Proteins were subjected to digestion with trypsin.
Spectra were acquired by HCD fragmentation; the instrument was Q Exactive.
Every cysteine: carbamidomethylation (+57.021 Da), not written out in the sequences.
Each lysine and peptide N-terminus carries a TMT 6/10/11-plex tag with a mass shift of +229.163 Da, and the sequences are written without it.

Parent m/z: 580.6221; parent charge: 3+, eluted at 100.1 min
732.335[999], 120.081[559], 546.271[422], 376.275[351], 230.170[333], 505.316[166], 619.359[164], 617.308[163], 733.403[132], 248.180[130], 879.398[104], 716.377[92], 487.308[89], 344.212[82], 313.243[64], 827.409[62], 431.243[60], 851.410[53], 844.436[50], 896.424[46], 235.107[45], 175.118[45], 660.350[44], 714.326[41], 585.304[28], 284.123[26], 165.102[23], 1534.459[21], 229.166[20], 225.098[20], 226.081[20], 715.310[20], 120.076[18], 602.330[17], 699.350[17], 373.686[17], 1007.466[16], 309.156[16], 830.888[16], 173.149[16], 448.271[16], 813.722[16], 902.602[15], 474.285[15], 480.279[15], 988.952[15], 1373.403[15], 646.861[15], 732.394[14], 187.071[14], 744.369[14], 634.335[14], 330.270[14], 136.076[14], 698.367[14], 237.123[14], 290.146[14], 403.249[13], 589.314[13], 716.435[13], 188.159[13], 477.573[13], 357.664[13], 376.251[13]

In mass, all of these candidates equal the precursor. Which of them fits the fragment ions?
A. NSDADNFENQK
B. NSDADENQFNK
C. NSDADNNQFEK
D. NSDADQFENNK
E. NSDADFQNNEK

Pick E, NSDADFQNNEK.

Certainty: 99%
Peak labels: 120.081 = immonium F | 187.071 = internal-DA | 230.170 = intact tag | 344.212 = b1 | 376.275 = y1 | 403.249 = a2 | 431.243 = b2 | 487.308 = y2-18 | 505.316 = y2 | 546.271 = b3 | 589.314 = a4 | 602.330 = y3-17 | 617.308 = b4 | 619.359 = y3 | 714.326 = b5-18 | 715.310 = b5-17 | 716.377 = y4-17 | 732.335 = b5 | 733.403 = y4 | 844.436 = y5-17 | 851.410 = a6 | 879.398 = b6 | 1007.466 = b7